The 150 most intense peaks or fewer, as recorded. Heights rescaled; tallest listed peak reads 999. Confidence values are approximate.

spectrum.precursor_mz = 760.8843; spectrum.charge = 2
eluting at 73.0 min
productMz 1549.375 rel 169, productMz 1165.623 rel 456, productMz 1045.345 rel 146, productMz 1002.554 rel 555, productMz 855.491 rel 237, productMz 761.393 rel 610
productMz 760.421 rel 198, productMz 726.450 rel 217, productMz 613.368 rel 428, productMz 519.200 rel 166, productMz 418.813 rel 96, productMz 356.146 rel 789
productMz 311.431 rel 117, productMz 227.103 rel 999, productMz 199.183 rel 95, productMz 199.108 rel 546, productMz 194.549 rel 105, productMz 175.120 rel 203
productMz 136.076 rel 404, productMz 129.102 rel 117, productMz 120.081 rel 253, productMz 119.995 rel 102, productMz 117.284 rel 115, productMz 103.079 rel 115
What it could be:
  [Delta:H(2)C(2)]-EAEYFELPELVR (prob. 90%)
Modified residues: an acetaldehyde adduct on the N-terminus
Monoisotopic mass: 1519.7559 Da
Precursor mass error: -1.2 ppm
Explained intensity: 73%
Protein: BTB/POZ domain-containing protein KCTD12 (KCTD12, Q96CX2)
Protein positions: 116-127
Species: Homo sapiens
Marked peaks: imm(F) (120.08); imm(Y) (136.08); y1 (175.12); a2 (199.11); b2 (227.10); b3 (356.15); b4 (519.20); y5 (613.37); y6 (726.45); y7 (855.49); y8 (1002.55); y9 (1165.62)

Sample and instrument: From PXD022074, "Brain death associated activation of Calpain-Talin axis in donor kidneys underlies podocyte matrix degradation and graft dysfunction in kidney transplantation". Sample organism: Homo sapiens. Sample details: run type: fraction series; material: kidney cortex biopsy, pooled; fraction: gel slice 16. Proteins were proteolysed with trypsin. Analysis was carried out on Q Exactive HF.